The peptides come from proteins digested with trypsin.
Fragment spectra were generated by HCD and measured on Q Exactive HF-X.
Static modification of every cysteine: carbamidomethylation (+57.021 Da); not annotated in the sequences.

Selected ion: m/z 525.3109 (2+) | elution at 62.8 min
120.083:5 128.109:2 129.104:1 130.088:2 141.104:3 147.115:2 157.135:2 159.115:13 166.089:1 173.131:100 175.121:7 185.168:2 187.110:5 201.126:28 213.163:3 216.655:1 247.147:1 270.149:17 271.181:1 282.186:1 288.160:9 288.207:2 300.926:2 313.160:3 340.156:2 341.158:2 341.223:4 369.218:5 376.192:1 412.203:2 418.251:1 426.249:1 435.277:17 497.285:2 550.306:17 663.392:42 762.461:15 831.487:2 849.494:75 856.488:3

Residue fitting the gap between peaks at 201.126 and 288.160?
Between the peaks lies a gap of 87.034, matching serine (S), for which the residue mass is 87.032.

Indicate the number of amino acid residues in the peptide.
Number of residues: 9.

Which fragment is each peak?
y1+ 175.121 | y2+ 288.207 | y3+ 435.277 | y4+ 550.306 | y5+ 663.392 | y6+ 762.461 | y7+ 849.494 | b2+ 201.126 | b3+ 288.160 | y2-NH3+ 271.181 | y3-NH3+ 418.251 | y7-H2O+ 831.487 | b3-H2O+ 270.149 | b4-H2O+ 369.218 | a2+ 173.131 | internal SV-CO 159.115 | internal VL-CO 185.168 | internal SV 187.110 | internal VL 213.163 | internal LDF 376.192 | immonium F 120.083

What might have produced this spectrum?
{"SLSVLDFLR": "99%"}

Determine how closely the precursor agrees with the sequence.
Compared with the calculated m/z (525.3031), the error amounts to +14.8 ppm.

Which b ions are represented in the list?
b2 and b3.

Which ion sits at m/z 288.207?
The ion y2+ accounts for m/z 288.207: the last 2 residues (LR), charge 1+.